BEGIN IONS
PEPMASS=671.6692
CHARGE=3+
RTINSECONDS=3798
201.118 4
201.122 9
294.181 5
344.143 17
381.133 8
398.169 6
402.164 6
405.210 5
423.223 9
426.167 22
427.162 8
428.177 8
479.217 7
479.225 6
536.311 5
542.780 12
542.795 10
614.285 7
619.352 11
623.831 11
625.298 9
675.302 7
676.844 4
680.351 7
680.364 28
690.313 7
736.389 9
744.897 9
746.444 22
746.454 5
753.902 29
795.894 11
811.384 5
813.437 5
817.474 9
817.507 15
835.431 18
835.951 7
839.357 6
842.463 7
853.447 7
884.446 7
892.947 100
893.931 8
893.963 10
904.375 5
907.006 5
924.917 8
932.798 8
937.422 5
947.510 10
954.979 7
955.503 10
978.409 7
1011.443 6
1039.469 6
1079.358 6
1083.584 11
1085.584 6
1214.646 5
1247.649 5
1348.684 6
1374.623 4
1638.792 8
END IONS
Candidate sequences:
- DIDYFIYHEAPLIEFK: confident
PTMs: none; Calculated monoisotopic mass: 2011.9931 Da; Precursor mass error: -3.7 ppm; Matched intensity: 50%; Cleavages seen: 11 of 15; From protein: Butyrate:acetyl-CoA coenzyme A-transferase (NEF87_002049, A0ABY6HTJ0); Order not shown by the fragments: D1-I2, H8-E9, P11-L12, F15-K16
Interpreted peaks:
mz,ion
294.181,y2
423.223,y3
536.311,y4
746.444,y6
817.474,y7
1083.584,y9
623.831,y10++
680.364,y11++
753.902,y12++
835.431,y13++
892.947,y14++
344.143,b3
795.894,b13++
405.210,y3-H2O
744.897,y12-H2O++
884.446,y14-NH3++
201.122,a2
426.167,internal DYF

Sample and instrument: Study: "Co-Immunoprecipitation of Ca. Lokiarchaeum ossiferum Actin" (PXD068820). Species sampled: Candidatus Lokiarchaeum ossiferum. Recorded for this sample: material: formaldehyde-crosslinked cell lysate; treatment: anti-Lokiactin antibody pull-down; extract: immunoprecipitation, on-bead digest. Digestion: trypsin. Tandem mass spectra were obtained on timsTOF HT.